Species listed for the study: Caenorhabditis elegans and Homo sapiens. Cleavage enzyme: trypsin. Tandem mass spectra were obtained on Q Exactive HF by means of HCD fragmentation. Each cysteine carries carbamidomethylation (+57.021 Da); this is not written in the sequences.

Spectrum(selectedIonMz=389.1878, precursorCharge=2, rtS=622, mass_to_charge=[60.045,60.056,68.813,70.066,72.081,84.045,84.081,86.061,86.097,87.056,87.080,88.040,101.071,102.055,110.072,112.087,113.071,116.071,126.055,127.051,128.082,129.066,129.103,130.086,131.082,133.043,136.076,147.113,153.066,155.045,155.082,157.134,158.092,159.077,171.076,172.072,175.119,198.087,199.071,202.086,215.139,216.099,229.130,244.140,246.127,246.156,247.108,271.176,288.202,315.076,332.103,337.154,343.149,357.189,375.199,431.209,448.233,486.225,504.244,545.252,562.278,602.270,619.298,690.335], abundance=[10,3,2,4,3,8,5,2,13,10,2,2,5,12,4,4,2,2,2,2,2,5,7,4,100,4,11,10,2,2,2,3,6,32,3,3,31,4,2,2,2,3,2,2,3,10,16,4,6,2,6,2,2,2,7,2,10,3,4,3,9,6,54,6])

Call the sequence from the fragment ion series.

Since the precursor at m/z 389.1878 has charge 2+, its neutral mass is 776.361 Da.

Stepping through the y ions from the C-terminus, beginning from water plus a proton (19.018):
y1 175.119: +156.101 = R
y2 288.202: +113.083 = L/I
y3 448.233: +160.031 = C(+57.02)
y4 562.278: +114.045 = N
y5 619.298: +57.020 = G
y6 690.335: +71.037 = A
The last y ion falls 87.03 short of MH+, which corresponds to S

Reading the b ions from the N-terminus, with a proton (1.007) as the start:
b2 159.077: +158.070 = possibly A + S, or G + T
b3 216.099: +57.022 = G

The sequence assigned to this spectrum is SAGNCLR, and its computed mass is 776.360 Da. Note that the steps do not separate L from I.

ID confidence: 0.99
Peaks accounted for: a1 (60.045), imm L/I (86.097), imm N (87.056), int. AG-CO (101.071), imm R-NH3 (112.087), int. AG (129.066), a2 (131.082), imm C(cam) (133.043), y1-NH3 (158.092), b2 (159.077), int. GN (172.072), y1 (175.119), b3-H2O (198.087), b3 (216.099), y2-NH3 (271.176), y2 (288.202), int. GNC (332.103), y6-NH3 2+ (337.154), y3-NH3 (431.209), y3 (448.233), y4-NH3 (545.252), y4 (562.278), y5-NH3 (602.270), y5 (619.298), y6 (690.335)